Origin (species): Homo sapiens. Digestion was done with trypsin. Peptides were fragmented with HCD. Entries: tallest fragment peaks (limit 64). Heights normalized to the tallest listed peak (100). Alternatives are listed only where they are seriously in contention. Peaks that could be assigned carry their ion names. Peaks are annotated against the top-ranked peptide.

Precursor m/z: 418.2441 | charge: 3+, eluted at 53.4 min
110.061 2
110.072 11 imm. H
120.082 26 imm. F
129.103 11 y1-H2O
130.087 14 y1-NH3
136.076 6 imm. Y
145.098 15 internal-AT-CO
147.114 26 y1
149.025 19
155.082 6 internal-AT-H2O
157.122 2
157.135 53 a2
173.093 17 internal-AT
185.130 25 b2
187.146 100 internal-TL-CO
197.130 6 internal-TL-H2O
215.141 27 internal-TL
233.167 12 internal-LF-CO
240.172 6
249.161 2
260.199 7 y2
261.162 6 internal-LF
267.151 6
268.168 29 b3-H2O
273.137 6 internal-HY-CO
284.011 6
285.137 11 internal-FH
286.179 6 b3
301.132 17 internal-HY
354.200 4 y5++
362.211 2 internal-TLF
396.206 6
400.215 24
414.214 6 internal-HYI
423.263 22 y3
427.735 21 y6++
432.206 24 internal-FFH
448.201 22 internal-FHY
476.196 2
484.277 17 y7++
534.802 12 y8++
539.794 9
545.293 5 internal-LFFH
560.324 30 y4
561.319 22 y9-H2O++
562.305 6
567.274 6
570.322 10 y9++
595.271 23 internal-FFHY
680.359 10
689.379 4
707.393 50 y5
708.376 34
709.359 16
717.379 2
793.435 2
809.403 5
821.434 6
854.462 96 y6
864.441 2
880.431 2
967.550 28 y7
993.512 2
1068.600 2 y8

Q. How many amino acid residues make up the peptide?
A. A total of 10 residues.

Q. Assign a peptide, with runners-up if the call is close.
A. IATLFFHYIK [99%]

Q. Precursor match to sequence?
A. The m/z should be 418.2411 in theory, so the error is +7.1 ppm.